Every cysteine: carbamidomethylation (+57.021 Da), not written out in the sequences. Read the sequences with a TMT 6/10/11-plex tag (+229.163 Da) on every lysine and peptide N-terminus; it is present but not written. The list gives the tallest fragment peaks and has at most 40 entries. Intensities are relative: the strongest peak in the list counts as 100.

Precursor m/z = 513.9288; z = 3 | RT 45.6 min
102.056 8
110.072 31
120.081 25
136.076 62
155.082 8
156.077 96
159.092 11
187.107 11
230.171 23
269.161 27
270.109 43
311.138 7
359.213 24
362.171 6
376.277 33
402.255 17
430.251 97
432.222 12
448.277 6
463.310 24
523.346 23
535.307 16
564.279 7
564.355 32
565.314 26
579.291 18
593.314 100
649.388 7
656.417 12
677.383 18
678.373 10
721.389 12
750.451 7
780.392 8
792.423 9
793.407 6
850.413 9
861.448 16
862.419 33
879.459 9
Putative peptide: EAYPGDVFYLH - secure, 99%
Calculated monoisotopic mass: 1538.7608 Da
Bond coverage: 9 of 10
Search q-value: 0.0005
Peak labels:
m/z 102.056: immonium E
m/z 110.072: immonium H
m/z 120.081: immonium F
m/z 136.076: immonium Y
m/z 155.082: internal PG
m/z 156.077: y1
m/z 230.171: tag ion
m/z 269.161: y2
m/z 270.109: internal PGD
m/z 311.138: internal FY
m/z 359.213: b1
m/z 362.171: internal DVF
m/z 402.255: a2
m/z 430.251: b2
m/z 432.222: y3
m/z 565.314: a3
m/z 579.291: y4
m/z 593.314: b3
m/z 850.413: y7
m/z 862.419: b6

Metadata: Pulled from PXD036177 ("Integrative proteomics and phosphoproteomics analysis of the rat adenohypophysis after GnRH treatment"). The origin of the sample is Rattus norvegicus. The sample: material: adenohypophysis; multiplexed conditions: negative control and GnRH (gonadorelin) treated. The enzyme used for digestion was trypsin. Instrument: Q Exactive HF, HCD.